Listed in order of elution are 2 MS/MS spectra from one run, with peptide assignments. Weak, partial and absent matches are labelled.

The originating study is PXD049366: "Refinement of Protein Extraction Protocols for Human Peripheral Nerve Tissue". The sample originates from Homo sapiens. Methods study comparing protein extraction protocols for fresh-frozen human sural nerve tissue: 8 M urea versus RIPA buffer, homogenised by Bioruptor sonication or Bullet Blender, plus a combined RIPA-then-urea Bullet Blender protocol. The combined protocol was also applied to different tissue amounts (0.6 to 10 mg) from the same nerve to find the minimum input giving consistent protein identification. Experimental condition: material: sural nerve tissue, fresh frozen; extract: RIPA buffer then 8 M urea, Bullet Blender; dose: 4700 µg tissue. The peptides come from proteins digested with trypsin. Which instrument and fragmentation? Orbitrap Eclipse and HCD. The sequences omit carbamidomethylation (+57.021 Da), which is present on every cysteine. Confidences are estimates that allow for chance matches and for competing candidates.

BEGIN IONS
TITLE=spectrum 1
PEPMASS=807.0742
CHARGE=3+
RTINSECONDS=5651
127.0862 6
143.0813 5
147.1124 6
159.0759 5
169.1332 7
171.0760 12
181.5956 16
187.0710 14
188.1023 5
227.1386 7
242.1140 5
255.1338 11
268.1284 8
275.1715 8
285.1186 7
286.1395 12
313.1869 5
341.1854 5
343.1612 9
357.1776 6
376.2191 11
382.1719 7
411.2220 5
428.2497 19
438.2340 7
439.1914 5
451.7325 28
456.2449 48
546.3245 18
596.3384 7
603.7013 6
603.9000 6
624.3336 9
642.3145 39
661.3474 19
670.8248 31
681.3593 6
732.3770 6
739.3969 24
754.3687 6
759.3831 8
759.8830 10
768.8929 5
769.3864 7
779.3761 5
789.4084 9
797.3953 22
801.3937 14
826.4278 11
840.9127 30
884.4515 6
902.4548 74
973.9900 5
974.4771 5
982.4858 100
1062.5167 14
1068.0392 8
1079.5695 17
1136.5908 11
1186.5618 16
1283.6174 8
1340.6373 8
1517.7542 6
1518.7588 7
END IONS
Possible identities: no peptide assigned

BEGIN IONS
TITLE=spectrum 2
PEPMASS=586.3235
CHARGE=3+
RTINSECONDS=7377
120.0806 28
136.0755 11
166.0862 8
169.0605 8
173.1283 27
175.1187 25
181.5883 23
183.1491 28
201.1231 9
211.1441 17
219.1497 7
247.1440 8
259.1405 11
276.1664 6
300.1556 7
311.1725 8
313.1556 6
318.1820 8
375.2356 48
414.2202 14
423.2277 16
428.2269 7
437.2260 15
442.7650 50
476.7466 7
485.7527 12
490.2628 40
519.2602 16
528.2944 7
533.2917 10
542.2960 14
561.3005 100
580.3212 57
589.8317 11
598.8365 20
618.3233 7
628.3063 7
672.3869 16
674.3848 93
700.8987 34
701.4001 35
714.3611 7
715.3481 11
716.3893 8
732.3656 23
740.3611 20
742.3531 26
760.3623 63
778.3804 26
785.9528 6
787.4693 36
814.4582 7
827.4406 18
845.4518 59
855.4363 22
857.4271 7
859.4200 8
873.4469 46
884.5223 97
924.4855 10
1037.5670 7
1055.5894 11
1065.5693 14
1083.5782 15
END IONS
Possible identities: no peptide assigned